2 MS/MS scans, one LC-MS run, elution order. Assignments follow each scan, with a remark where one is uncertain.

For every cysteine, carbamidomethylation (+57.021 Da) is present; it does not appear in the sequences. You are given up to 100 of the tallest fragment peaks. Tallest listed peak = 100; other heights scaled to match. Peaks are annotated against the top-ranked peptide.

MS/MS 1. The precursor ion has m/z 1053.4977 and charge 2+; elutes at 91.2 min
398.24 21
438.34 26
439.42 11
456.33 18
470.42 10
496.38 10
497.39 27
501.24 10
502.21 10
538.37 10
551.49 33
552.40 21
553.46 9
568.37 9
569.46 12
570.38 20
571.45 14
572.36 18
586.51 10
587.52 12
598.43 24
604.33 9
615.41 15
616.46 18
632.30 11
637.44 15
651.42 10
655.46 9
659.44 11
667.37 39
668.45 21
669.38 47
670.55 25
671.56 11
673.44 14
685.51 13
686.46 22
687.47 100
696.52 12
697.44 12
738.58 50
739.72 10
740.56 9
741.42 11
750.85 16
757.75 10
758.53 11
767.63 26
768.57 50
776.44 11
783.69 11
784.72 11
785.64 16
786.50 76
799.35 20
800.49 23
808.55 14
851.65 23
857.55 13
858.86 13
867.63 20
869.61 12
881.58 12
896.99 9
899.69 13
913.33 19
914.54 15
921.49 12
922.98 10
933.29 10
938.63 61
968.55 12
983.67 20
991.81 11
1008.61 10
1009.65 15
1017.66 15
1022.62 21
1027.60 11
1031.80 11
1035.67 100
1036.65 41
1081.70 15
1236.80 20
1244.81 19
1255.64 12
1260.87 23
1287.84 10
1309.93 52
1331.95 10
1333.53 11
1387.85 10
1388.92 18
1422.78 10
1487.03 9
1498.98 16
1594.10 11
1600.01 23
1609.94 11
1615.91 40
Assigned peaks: nothing assigned
First choice: not identified

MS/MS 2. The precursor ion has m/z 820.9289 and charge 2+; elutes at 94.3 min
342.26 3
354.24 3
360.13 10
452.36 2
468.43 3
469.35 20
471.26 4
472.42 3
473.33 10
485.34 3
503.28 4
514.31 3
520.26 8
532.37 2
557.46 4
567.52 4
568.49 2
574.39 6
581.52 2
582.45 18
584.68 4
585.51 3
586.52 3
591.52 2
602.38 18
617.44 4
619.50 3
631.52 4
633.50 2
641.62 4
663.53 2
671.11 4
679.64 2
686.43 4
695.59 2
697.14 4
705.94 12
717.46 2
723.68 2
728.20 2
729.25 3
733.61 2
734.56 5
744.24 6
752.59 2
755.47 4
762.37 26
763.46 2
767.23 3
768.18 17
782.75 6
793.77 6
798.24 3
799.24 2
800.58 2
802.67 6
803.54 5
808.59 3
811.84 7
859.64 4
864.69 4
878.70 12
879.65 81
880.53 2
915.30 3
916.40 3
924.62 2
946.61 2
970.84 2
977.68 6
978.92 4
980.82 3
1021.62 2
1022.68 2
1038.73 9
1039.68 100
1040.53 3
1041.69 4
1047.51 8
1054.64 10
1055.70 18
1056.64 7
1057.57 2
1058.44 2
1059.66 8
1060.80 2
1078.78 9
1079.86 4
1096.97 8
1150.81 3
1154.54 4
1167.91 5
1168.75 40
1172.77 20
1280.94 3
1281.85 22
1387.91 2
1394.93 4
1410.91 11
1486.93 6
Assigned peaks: nothing assigned
First choice: unassigned

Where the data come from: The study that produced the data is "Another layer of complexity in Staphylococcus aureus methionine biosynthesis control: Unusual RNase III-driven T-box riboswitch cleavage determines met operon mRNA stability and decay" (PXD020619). The sample was sourced from Staphylococcus aureus subsp. aureus str. Newman. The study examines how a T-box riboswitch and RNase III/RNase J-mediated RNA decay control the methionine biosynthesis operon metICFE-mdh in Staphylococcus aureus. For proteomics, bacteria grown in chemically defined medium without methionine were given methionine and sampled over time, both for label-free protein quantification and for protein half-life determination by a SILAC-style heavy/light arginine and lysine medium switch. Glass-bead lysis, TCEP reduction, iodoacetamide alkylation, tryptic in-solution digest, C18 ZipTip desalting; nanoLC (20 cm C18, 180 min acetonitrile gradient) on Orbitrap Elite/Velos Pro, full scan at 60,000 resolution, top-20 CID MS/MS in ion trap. The protein sample was treated with trypsin for digestion. Fragmented using CID. Low-resolution MS/MS; allow 0.5 m/z on fragment masses.